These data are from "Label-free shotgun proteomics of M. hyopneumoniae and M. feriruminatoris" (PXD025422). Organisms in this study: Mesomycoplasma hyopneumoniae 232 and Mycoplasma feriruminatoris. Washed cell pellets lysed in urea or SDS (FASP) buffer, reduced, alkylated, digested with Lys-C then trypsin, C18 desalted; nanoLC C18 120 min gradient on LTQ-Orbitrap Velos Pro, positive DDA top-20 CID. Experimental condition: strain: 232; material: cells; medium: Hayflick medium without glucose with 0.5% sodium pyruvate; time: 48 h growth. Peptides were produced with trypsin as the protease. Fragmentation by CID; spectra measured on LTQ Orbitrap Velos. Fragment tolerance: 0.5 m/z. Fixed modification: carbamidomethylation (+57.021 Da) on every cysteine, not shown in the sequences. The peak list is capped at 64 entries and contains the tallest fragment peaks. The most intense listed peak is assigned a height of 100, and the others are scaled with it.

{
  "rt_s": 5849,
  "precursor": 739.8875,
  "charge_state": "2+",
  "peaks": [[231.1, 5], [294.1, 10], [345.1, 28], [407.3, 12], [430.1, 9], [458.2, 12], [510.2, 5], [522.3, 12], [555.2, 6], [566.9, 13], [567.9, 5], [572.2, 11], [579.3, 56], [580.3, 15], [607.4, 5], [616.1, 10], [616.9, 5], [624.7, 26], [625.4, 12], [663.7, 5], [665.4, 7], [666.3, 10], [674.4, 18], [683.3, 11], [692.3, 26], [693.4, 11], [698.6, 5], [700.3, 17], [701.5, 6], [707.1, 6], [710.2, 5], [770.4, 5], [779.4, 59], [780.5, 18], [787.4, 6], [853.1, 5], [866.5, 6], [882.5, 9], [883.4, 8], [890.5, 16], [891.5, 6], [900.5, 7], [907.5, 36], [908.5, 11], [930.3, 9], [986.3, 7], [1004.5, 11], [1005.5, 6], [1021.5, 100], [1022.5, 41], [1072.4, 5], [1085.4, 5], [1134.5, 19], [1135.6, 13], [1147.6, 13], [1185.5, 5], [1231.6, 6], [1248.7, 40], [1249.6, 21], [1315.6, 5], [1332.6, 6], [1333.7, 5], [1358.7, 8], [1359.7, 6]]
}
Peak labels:
y(2) +FK 294.1
y(3) +L 407.3
y(4) +D 522.3
y(5) +G 579.3
y(6) +L 692.3
y(7) +S 779.4
y(8) +Q 907.5
y(9) +N 1021.5
y(10) +L 1134.5
y(11) +N 1248.7
b(2) +MV 231.1
b(3) +N 345.1
b(4) +L 458.2
b(5) +N 572.2
b(6) +Q 700.3
b(7) +S 787.4
b(8) +L 900.5
b(10) +GD 1072.4
b(11) +L 1185.5
b(12) +F 1332.6
y(8)-17 890.5
y(9)-17 1004.5
y(11)-17 1231.6
y(12)-18^2 665.4
b(5)-17 555.2
b(6)-17 683.3
b(7)-17 770.4
b(8)-18 882.5
b(12)-17 1315.6
y(6)-18 or y(12)^2 674.4
y(5) iso1 580.3
y(6) iso1 693.4
b(6) iso1 701.5
y(7) iso1 780.5
y(8)-17 iso1 891.5
y(8) iso1 908.5
y(9)-17 iso1 1005.5
y(9) iso1 1022.5
y(10) iso1 1135.6
y(11) iso1 1249.6
b(12) iso1 1333.7
Candidate: MVNLNQSLGDLFK
Confidence in the match: secure, 99%
Runners-up: none found
Modifications: none | Monoisotopic mass: 1477.7599 Da | Mass error: +0.4 ppm | Share of listed intensity explained: 79% | Backbone bonds with an ion: 11 of 12 | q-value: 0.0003 | Source protein: ATP synthase subunit b (atpF, Q601Z9) | Taxon: Mesomycoplasma hyopneumoniae | Precursor neutral mass: 1477.760 Da | Residues the ladder does not order: M1-V2